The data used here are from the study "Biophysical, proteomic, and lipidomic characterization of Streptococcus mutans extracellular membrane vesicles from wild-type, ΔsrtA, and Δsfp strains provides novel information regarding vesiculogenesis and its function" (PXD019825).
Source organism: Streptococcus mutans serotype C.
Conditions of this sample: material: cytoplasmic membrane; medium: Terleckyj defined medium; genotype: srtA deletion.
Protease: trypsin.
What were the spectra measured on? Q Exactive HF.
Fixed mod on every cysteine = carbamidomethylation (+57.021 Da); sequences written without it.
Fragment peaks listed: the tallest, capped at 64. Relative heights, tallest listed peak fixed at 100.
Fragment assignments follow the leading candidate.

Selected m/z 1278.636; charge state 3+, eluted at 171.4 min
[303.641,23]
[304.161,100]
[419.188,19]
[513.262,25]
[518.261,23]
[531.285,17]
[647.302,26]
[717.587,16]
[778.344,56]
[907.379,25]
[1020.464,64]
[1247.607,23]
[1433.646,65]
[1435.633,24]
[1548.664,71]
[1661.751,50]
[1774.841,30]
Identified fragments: 304.161 (y2 +ER); 419.188 (y3 +D); 518.261 (y4 +V); 647.302 (y5 +E); 778.344 (y6 +M); 907.379 (y7 +E); 1020.464 (y8 +L); 1247.607 (y10 +NI); 1433.646 (y12 +GE); 1548.664 (y13 +D); 1661.751 (y14 +L); 1774.841 (y15 +L); 531.285 (b6); 513.262 (b6-H2O)
Top hit: STLSAAIMGNPIFEVTQGEILLDGENILEMEVDER
Match confidence: good
PTMs: none | Molecular formula: C165H269N41O59S2 | Intensity explained: 90% | Backbone bonds with an ion: 13 of 34 | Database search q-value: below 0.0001 | Protein match: Fe-S cluster assembly ATPase SufC (sufC, A0AAX1K0V3) | Residues: 43-77 | Observed mass: 3832.886 Da